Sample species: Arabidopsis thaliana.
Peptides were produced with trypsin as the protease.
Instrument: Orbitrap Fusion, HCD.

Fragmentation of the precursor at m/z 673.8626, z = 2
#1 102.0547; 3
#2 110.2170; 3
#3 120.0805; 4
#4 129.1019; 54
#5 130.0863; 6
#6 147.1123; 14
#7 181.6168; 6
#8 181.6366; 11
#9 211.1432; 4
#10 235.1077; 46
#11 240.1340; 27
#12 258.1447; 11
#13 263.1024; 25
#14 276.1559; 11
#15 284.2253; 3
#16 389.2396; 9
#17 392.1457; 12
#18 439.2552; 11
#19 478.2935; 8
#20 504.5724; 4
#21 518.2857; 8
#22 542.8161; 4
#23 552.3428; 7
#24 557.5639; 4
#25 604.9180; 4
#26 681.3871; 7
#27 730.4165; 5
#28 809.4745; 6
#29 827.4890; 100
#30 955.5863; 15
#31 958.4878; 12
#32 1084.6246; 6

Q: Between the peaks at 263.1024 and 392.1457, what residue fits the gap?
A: The match is glutamate (E): gap 129.0433, residue mass 129.0426.

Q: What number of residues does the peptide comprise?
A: The peptide is 11 residues long.

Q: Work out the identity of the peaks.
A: 147.1123 = y1 +K; 276.1559 = y2 +E; 389.2396 = y3 +L; 518.2857 = y4 +E; 827.4890 = y7 +PLV; 955.5863 = y8 +K; 478.2935 = y8^2; 1084.6246 = y9 +E; 542.8161 = y9^2; 263.1024 = b2 +DF; 392.1457 = b3 +E; 958.4878 = b8; 129.1019 = y1-H2O; 130.0863 = y1-NH3; 258.1447 = y2-H2O; 809.4745 = y7-H2O; 235.1077 = a2; 211.1432 = PL internal; 439.2552 = PLVE internal; 552.3428 = PLVEL internal; 102.0547 = immonium E; 120.0805 = immonium F

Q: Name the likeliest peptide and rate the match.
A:
- DFEKPLVELEK, 99%